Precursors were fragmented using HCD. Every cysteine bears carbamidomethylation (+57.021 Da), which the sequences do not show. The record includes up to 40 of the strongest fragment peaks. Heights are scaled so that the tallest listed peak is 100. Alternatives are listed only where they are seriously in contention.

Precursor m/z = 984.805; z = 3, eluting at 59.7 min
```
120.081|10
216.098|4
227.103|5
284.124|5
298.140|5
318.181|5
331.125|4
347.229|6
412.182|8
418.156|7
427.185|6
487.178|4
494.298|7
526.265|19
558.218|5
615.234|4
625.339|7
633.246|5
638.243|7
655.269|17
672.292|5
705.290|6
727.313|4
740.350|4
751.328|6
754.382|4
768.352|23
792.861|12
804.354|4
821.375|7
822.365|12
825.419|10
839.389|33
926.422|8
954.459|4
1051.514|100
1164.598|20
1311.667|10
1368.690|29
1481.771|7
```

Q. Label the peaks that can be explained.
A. [(347.229, "y3"), (494.298, "y4"), (625.339, "y5"), (754.382, "y6"), (825.419, "y7"), (954.459, "y8"), (1051.514, "y9"), (526.265, "y9^2"), (1164.598, "y10"), (1311.667, "y11"), (1368.690, "y12"), (1481.771, "y13"), (284.124, "b3"), (412.182, "b4"), (655.269, "b6"), (768.352, "b7"), (839.389, "b8"), (926.422, "b9"), (638.243, "b6-17"), (751.328, "b7-17"), (821.375, "b8-18"), (822.365, "b8-17"), (216.098, "internal-TN"), (227.103, "internal-PE"), (298.140, "internal-PEA"), (318.181, "internal-LGF"), (331.125, "internal-TND"), (418.156, "internal-STND"), (427.185, "internal-PEAE"), (487.178, "internal-DQNE"), (705.290, "internal-PEAEMF"), (120.081, "F immonium")]

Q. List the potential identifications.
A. PADQNELASTNDSQLGFLPEAEMFSLK
Conf.: 0.99

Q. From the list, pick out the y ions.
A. y3, y4, y5, y6, y7, y8, y9, y10, y11, y12 and y13.

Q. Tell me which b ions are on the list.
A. b3, b4, b6, b7, b8 and b9.

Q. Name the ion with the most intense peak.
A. m/z 1051.514 corresponds to y9, i.e. the last 9 residues (PEAEMFSLK), charge 1+.

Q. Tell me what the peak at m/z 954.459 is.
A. mz=954.459; ion=y8; description=the last 8 residues (EAEMFSLK), charge 1+